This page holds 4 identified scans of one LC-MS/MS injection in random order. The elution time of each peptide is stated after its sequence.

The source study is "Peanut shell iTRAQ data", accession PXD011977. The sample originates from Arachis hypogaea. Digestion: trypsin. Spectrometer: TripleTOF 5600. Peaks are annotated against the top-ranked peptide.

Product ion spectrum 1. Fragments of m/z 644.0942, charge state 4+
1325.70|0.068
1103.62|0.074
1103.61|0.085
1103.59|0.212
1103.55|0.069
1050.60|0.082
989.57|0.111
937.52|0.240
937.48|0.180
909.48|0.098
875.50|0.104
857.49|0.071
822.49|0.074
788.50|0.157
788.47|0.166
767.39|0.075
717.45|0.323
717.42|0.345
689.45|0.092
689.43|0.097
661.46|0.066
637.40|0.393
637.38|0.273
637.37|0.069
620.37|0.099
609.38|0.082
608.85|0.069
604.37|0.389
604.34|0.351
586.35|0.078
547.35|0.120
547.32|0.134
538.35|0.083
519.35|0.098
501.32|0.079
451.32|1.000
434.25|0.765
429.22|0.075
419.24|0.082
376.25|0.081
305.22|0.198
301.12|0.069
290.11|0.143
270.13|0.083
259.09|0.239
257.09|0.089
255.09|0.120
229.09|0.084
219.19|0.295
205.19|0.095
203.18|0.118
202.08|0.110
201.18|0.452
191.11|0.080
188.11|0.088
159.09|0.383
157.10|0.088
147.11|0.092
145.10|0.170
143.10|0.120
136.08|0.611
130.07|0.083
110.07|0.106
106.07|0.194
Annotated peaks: 451.32 = y1 +K[iTRAQ8plex], 637.40 = y2 +W, 822.49 = y4 +GQ, 937.52 = y5 +N[Deamidated], 1050.60 = y6 +I, 434.25 = b1 +[iTRAQ8plex]-E, 547.35 = b2 +I, 604.37 = b3 +G, 717.45 = b4 +L, 788.47 = b5 +A, 875.50 = b6 +S, 989.57 = b7 +N, 1103.59 = b8 +N, 620.37 = y2-NH3, 586.35 = b3-H2O, 519.35 = a2, 689.45 = a4, 202.08 = internal SN, 301.12 = internal N[Deamidated]GQ, 136.08 = imm Y, 159.09 = imm W, 305.22 = whole tag
ID: [iTRAQ8plex]-EIGLASNNIGSYIN[Deamidated]GQWK[iTRAQ8plex] (98%)
Retention time: 35.6 min

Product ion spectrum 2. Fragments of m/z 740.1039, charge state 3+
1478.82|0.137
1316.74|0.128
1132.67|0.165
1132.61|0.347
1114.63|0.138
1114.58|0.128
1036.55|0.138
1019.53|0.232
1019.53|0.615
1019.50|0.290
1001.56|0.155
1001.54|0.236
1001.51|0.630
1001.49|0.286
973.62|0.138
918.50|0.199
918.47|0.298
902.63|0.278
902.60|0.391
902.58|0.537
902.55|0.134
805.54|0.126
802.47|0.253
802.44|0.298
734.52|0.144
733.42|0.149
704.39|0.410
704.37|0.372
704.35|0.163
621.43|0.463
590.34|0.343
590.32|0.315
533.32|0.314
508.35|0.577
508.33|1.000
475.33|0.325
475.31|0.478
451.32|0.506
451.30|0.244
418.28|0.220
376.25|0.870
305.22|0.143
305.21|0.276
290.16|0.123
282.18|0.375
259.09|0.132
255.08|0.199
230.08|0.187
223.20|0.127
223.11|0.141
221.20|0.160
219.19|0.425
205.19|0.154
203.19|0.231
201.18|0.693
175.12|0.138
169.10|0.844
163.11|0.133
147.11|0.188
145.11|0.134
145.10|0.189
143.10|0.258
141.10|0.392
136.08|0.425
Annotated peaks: 451.32 = y1 +K[iTRAQ8plex], 508.33 = y2 +G, 621.43 = y3 +I, 805.54 = y5 +AL, 902.60 = y6 +P, 973.62 = y7 +A, 376.25 = b1 +[iTRAQ8plex]-A, 590.34 = b3 +VN[Deamidated], 704.39 = b4 +N, 918.47 = b6 +VN[Deamidated], 1019.53 = b7 +T, 1132.61 = b8 +I, 1316.74 = b10 +IA, 1001.51 = b7-H2O
ID: [iTRAQ8plex]-AVN[Deamidated]NVN[Deamidated]TIIAPALIGK[iTRAQ8plex] (95%)
Retention time: 35.6 min

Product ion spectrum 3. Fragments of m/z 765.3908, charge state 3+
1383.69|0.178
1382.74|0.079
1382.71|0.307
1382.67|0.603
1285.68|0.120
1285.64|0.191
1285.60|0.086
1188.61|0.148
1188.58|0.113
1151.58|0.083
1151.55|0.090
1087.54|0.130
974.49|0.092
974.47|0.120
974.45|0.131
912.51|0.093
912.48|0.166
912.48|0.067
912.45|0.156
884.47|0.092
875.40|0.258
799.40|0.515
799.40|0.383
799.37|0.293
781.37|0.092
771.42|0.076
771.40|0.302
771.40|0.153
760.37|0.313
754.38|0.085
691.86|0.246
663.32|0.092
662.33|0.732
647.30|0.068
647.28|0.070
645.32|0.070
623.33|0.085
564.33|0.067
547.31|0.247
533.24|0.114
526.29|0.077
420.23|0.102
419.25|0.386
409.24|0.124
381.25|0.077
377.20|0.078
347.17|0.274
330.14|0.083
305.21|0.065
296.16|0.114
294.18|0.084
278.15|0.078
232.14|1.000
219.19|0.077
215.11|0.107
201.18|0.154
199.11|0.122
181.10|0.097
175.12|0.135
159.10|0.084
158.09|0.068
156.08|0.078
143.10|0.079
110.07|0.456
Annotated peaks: 175.12 = y1 +R, 232.14 = y2 +G, 347.17 = y3 +N[Deamidated], 533.24 = y4 +W, 647.30 = y5 +N, 760.37 = y6 +L, 875.40 = y7 +D, 974.47 = y8 +V, 1087.54 = y9 +L, 1188.61 = y10 +T, 1285.64 = y11 +P, 1382.71 = y12 +P, 691.86 = y12 2+, 419.25 = b1 +[iTRAQ8plex]-N, 547.31 = b2 +Q, 662.33 = b3 +N[Deamidated], 799.40 = b4 +H, 912.48 = b5 +L, 158.09 = y1-NH3, 215.11 = y2-NH3, 330.14 = y3-NH3, 645.32 = b3-NH3, 781.37 = b4-H2O, 181.10 = internal PT-H2O, 199.11 = internal PT, 278.15 = internal PPT-H2O, 296.16 = internal PPT, 409.24 = internal LPPT, 526.29 = internal PTLVD, 110.07 = imm H
ID: [iTRAQ8plex]-NQN[Deamidated]HLPPTLVDLNWN[Deamidated]GR (98%)
Retention time: 31.4 min

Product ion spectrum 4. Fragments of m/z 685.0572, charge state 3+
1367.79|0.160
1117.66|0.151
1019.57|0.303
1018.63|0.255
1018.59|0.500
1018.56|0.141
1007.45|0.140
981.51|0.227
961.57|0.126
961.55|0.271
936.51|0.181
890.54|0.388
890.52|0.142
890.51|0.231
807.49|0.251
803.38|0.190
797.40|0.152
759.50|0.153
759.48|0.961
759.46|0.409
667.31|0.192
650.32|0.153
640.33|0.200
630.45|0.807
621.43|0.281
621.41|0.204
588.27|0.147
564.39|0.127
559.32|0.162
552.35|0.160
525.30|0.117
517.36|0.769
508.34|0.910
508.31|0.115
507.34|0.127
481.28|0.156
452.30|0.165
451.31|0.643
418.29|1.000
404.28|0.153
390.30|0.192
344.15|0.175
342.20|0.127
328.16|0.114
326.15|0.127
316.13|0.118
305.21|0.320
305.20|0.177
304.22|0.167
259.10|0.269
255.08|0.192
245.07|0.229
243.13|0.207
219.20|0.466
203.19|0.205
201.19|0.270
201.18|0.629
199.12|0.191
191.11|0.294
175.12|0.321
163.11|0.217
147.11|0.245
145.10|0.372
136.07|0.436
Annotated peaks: 451.31 = y1 +K[iTRAQ8plex], 508.34 = y2 +G, 621.43 = y3 +L, 807.49 = y5 +N[Deamidated]A, 936.51 = y6 +E, 418.29 = b1 +[iTRAQ8plex]-I, 517.36 = b2 +V, 630.45 = b3 +L, 759.48 = b4 +E, 890.54 = b5 +M, 961.57 = b6 +A, 1018.59 = b7 +G, 1117.66 = b8 +V, 1018.56 = y7-NH3, 390.30 = a1, 243.13 = internal LE, 245.07 = internal EN[Deamidated], 344.15 = internal VEN[Deamidated], 305.21 = whole tag
ID: [iTRAQ8plex]-IVLEMAGVEN[Deamidated]ALGK[iTRAQ8plex] (95%)
Retention time: 51.4 min